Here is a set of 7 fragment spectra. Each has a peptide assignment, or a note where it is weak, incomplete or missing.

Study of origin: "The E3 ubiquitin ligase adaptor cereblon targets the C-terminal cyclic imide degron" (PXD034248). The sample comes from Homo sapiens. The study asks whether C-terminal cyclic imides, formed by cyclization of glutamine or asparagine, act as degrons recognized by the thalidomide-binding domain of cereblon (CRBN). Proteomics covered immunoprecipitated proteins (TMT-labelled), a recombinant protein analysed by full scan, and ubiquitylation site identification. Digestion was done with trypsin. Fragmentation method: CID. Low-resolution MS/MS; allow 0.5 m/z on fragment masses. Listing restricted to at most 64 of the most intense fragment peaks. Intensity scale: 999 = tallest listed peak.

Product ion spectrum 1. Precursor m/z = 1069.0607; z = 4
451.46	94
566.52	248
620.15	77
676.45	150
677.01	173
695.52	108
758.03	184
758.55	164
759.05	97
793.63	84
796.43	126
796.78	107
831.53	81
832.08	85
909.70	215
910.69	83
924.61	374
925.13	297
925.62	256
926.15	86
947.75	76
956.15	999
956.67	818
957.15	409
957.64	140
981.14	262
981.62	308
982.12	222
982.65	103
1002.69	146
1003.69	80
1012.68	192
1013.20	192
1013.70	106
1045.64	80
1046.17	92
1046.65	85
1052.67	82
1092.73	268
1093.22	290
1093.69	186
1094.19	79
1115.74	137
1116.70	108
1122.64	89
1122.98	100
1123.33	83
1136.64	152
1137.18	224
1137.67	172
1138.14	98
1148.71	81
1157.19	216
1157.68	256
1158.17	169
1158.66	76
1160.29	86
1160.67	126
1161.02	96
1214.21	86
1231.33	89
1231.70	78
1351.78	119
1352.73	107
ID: [+304.2071]-FMPIMQWLYFDALEC[+57.0215]LPEDK[+304.2071]EVLTEDK[+304.2071] - firm
Elemental formula: C178[13C]21H305N35[15N]6O55S3 | Theoretical neutral mass: 4272.2018 Da | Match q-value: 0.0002 | Order taken from the database: F1-I4, Y9-L13, C15-L16, P17-K20, E21-V22
Peak assignments: {"451.46": "y1", "566.52": "y2", "620.15": "b7++", "695.52": "y3", "793.63": "b4", "796.43": "y4", "909.70": "y5", "910.69": "y5 iso1", "924.61": "b5", "956.15": "y11++", "981.14": "b13++", "1012.68": "y12++ or y20+++", "1045.64": "b14++", "1052.67": "b6", "1092.73": "y13++", "1137.67": "y7", "1157.19": "y14++", "1351.78": "b8"}

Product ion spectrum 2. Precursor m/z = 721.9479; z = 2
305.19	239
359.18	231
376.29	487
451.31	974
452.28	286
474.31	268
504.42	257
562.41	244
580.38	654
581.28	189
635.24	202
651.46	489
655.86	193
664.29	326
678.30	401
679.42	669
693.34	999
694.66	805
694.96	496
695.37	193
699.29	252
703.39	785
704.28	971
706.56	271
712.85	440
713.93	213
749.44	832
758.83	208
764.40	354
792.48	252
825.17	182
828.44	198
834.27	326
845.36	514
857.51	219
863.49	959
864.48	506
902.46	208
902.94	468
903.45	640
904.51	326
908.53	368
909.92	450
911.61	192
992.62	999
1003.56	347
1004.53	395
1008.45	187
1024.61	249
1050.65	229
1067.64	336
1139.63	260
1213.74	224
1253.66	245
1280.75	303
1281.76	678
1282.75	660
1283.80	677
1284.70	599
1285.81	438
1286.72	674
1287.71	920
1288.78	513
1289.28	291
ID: [+304.2071]-AQFLVEK[+304.2071] - good
Elemental formula: C55[13C]14H113N11[15N]4O17 | Theoretical neutral mass: 1441.8790 Da | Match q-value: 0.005 | Order taken from the database: none
Peak assignments: {"376.29": "b1", "451.31": "y1", "452.28": "y1 iso1", "504.42": "b2", "562.41": "y2-H2O", "580.38": "y2", "581.28": "y2 iso1", "651.46": "b3", "679.42": "y3", "712.85": "p-H2O++", "764.40": "b4", "792.48": "y4", "863.49": "b5", "864.48": "b5 iso1", "992.62": "b6", "1050.65": "y6-NH3", "1067.64": "y6"}

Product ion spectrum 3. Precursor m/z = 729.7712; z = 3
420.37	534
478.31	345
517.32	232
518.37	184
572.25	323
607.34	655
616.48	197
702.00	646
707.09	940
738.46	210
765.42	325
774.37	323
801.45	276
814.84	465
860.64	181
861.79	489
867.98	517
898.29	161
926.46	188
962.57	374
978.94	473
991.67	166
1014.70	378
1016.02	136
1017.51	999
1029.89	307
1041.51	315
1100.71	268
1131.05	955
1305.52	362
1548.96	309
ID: no confident match

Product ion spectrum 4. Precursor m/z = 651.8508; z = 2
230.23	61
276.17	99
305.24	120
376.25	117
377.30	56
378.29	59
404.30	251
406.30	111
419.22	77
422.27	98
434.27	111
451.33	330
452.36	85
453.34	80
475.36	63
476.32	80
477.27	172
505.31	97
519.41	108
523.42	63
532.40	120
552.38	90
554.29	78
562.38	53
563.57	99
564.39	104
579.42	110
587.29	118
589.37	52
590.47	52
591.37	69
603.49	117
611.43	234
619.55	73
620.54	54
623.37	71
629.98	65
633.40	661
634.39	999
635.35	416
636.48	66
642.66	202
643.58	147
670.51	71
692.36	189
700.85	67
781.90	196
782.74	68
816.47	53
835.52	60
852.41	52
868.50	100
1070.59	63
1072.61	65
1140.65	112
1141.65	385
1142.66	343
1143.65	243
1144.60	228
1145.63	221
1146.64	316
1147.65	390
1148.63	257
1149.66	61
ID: [+304.2071]-GGTGDC[+57.0215]K[+304.2071] - speculative
Peak assignments: {"419.22": "b2", "451.33": "y1", "452.36": "y1 iso1", "611.43": "y2", "642.66": "p-H2O++", "692.36": "b5", "852.41": "b6"}

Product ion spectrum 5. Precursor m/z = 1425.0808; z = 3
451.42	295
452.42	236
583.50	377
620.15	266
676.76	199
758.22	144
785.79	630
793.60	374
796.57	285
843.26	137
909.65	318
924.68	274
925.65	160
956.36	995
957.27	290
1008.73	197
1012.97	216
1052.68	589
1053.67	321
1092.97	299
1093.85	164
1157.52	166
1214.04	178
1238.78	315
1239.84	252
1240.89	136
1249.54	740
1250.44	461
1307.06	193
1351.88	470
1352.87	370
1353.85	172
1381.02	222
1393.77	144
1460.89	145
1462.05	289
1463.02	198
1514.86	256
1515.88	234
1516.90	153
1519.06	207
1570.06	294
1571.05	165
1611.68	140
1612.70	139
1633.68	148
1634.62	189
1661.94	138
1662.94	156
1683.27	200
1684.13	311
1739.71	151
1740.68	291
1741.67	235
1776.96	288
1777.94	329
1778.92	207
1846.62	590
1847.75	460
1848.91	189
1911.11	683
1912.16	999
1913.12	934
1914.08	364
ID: [+304.2071]-FMPIMQWLYFDALEC[+57.0215]LPEDK[+304.2071]EVLTEDK[+304.2071] - firm
Elemental formula: C178[13C]21H305N35[15N]6O55S3 | Theoretical neutral mass: 4272.2018 Da | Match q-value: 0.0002 | Order taken from the database: F1-M2, P3-I4, C15-L16, P17-E18, K20-E21, T24-D26
Peak assignments: {"451.42": "y1", "583.50": "b2", "620.15": "b7++", "758.22": "b9++", "785.79": "y8++", "793.60": "b4", "796.57": "y4", "843.26": "y9++", "909.65": "y5", "924.68": "b5", "925.65": "b5 iso1", "956.36": "y11++", "1008.73": "y6", "1012.97": "y20+++ or y12++", "1052.68": "b6", "1053.67": "b6 iso1", "1092.97": "y13++", "1157.52": "y14++", "1214.04": "y15++", "1238.78": "b7", "1239.84": "b7 iso1", "1249.54": "y16++", "1307.06": "y17++", "1351.88": "b8", "1462.05": "y19++", "1514.86": "b9", "1515.88": "b9 iso1", "1570.06": "y8", "1571.05": "y8 iso1", "1611.68": "y21++", "1633.68": "b21++", "1661.94": "b10", "1662.94": "b10 iso1", "1683.27": "b22++", "1739.71": "b23++", "1776.96": "b11", "1777.94": "b11 iso1", "1911.11": "y11"}

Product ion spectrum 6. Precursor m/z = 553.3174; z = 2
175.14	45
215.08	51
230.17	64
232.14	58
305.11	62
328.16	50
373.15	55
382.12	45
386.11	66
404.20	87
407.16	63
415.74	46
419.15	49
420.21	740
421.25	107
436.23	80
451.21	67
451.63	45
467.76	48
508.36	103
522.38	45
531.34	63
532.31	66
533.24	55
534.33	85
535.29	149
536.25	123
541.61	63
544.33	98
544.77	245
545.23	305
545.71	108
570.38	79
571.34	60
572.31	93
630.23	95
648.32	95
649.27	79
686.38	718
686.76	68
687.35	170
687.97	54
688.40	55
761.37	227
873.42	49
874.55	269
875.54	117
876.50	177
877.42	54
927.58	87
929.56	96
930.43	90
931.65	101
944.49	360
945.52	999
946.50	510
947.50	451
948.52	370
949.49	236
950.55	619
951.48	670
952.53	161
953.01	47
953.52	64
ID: [+304.2071]-DNNLLGR - fair
Peak assignments: {"175.14": "y1", "215.08": "y2-NH3", "232.14": "y2", "328.16": "y3-NH3", "420.21": "b1", "421.25": "b1 iso1", "534.33": "b2", "544.33": "p-H2O++", "545.23": "p-NH3++", "572.31": "y5", "630.23": "b3-H2O", "648.32": "b3", "686.38": "y6", "761.37": "b4", "874.55": "b5", "875.54": "b5 iso1", "931.65": "b6"}

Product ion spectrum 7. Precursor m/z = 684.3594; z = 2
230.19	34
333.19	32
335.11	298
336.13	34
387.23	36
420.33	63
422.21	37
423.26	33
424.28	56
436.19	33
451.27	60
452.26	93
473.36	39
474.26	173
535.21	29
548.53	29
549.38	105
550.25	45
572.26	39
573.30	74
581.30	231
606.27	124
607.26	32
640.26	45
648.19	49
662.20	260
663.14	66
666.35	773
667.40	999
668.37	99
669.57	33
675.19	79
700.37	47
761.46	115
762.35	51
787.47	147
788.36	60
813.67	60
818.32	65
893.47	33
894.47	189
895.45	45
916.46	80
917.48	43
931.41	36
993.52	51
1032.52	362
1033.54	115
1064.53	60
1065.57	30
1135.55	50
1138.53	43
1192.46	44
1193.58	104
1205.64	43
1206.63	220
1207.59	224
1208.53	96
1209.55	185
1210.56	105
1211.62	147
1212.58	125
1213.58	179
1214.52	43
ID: [+304.2071]-FESPEVAER - good
Elemental formula: C54[13C]7H95N13[15N]2O20 | Theoretical neutral mass: 1366.7053 Da | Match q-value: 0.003 | Order taken from the database: P4-E5
Peak assignments: {"424.28": "a1", "452.26": "b1", "474.26": "y4", "581.30": "b2", "668.37": "b3", "700.37": "y6", "787.47": "y7", "788.36": "y7 iso1", "894.47": "b5", "895.45": "b5 iso1", "916.46": "y8", "917.48": "y8 iso1", "993.52": "b6", "1064.53": "b7", "1065.57": "b7 iso1", "1193.58": "b8"}